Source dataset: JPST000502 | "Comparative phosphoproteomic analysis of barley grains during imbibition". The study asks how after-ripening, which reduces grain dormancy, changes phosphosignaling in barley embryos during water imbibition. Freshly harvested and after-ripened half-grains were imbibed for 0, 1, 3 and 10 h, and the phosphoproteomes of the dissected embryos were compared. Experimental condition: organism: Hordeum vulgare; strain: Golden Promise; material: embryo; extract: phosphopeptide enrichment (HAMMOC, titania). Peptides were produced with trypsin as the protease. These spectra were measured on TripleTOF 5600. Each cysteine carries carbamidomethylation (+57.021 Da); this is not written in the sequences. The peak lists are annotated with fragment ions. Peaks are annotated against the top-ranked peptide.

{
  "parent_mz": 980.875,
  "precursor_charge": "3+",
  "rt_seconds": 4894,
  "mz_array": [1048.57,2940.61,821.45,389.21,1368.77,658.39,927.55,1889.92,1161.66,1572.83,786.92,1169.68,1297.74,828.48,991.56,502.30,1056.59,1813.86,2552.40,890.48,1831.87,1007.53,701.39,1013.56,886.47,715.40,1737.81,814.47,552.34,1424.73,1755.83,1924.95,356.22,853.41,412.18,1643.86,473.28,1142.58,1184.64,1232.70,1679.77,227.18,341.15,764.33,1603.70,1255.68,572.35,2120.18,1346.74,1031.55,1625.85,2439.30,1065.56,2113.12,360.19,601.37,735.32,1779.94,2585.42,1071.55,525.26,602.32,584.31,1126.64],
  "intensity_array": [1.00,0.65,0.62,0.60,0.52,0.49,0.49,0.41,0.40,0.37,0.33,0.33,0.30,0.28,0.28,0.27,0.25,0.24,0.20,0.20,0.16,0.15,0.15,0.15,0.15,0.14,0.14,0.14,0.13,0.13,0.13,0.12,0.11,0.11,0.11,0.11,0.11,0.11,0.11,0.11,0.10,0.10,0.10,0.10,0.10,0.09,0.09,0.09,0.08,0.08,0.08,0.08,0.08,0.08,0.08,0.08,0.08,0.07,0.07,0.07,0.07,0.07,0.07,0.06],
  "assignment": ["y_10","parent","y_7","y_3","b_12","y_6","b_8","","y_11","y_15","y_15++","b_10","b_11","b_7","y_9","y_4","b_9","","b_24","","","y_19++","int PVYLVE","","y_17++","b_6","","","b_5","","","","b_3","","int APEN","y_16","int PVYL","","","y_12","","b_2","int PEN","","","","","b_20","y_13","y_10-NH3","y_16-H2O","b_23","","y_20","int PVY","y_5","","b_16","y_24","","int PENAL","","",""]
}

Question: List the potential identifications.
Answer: LLEPVYLVEIQAPENALGGIYGVLNQK (99%)

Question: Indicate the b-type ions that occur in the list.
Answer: b2, b3, b5, b6, b7, b8, b9, b10, b11, b12, b16, b20, b23 and b24.

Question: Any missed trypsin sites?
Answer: None.